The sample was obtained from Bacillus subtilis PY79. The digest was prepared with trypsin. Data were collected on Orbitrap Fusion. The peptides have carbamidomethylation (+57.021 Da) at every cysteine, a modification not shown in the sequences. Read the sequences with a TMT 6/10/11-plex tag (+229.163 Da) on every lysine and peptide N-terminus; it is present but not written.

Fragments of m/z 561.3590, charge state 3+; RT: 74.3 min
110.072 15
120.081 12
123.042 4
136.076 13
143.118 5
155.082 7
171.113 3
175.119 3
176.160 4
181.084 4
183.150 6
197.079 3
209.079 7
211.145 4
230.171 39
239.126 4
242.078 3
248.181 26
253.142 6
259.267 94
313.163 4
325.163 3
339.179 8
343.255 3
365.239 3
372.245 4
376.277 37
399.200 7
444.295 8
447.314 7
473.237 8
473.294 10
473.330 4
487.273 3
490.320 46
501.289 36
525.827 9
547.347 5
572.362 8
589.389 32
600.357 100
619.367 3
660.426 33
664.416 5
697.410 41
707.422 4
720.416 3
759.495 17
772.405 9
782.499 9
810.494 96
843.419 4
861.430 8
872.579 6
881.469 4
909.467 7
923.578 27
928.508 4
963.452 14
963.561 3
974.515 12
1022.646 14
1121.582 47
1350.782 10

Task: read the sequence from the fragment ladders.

Precursor m/z = 561.3590, charge = 3+, neutral mass = 1681.055 Da.

y ladder, starting at 19.018 for water plus a proton, read from the C-terminus:
y1 376.277: +357.259 = K(+229.16)
y2 490.320: +114.043 = N
y3 589.389: +99.069 = V
y4 660.426: +71.037 = A
y5 759.495: +99.069 = V
y6 872.579: +113.084 = L/I
Gap between the last y ion and the whole peptide (MH+): 809.48 = a stretch of undetermined residues

b series, N-terminal end first, starting from the mass of a proton (1.007):
b2 372.245: +371.238 = possibly A + A, after taking off the terminal +229.16
b3 501.289: +129.044 = E
b4 600.357: +99.068 = V
b5 697.410: +97.053 = P
b6 810.494: +113.084 = L/I
b7 923.578: +113.084 = L/I
b8 1022.646: +99.068 = V

What the steps support is [371.238 Da]EVPLLVAVNK; they leave the rest open. Leu and Ile weigh the same, so both are written L.

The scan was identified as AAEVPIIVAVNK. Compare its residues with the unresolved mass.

- [TMT6plex]-AA: calculated 371.237, observed 371.238
Whole peptide: calculated 1681.054 Da, measured 1681.055.

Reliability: 99%
Peak assignments:
ion	m/z
y1	376.277
y2	490.320
y3	589.389
y4	660.426
y5	759.495
y6	872.579
b2	372.245
b3	501.289
b4	600.357
b5	697.410
b6	810.494
b7	923.578
b8	1022.646
y3-NH3	572.362
a3	473.294
a6	782.499
int(VA-CO)	143.118
int(VA)	171.113
int(PI-CO)	183.150
int(PI)	211.145
intact tag	230.171